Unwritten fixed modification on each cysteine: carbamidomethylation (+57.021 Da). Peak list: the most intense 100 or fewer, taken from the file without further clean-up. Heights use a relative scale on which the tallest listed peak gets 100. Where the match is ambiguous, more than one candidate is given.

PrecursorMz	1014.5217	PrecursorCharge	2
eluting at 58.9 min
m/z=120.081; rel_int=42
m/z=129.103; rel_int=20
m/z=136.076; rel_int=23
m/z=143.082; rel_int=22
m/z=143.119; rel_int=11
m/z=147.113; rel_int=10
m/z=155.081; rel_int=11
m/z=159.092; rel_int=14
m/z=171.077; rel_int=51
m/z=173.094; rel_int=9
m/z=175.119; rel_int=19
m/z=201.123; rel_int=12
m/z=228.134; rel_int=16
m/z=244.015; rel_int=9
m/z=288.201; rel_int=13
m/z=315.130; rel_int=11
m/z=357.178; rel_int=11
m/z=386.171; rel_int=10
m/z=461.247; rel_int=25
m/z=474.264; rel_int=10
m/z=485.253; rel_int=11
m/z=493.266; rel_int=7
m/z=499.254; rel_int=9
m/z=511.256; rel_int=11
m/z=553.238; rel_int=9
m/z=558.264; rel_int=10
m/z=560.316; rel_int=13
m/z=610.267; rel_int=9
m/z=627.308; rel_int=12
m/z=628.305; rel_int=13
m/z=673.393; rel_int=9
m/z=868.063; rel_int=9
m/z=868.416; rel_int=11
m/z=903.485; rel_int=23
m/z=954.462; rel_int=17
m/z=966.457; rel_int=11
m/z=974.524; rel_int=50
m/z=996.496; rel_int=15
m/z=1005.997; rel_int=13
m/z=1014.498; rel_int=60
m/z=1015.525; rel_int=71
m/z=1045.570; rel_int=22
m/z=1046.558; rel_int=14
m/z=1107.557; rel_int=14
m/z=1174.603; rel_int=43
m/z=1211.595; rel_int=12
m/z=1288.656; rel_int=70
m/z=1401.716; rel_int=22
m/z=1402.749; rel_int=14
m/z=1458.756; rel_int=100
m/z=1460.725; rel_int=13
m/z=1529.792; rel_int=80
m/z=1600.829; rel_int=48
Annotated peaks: 143.082 = int(AA), 155.081 = int(AT-H2O), 173.094 = int(AT), 175.119 = y1, 228.134 = b2, 315.130 = int(NEA), 357.178 = b3, 461.247 = y4, 499.254 = b5, 560.316 = y5, 627.308 = b7, 673.393 = y6, 903.485 = y8, 966.457 = b10-NH3, 974.524 = y9, 1005.997 = p-NH3(2+), 1045.570 = y10, 1107.557 = b12-H2O, 1174.603 = y11, 1288.656 = y12, 1401.716 = y13, 1458.756 = y14, 1529.792 = y15, 1600.829 = y16
Suggested sequence: LNEAAAGLNQ(deam)AATELVQASR [95%]
Mods: deamidation on Q10
Precursor error: +0.2 ppm
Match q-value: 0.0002
Protein match: Talin-1 (TLN1, Q9Y490)
Taxon: Homo sapiens
Precursor neutral mass: 2027.029 Da

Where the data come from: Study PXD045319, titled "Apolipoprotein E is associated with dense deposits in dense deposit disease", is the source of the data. The sample comes from Homo sapiens. FFPE kidney sections; glomeruli laser-microdissected, heat-extracted in Tris/zwittergent, reduced (TCEP), alkylated, trypsin/LysC digested; nanoLC C18 80-min gradient, DDA on Orbitrap Exploris 480 or Q Exactive HF. Recorded for this sample: material: laser-microdissected glomeruli (FFPE kidney biopsy). The peptides come from proteins digested with trypsin.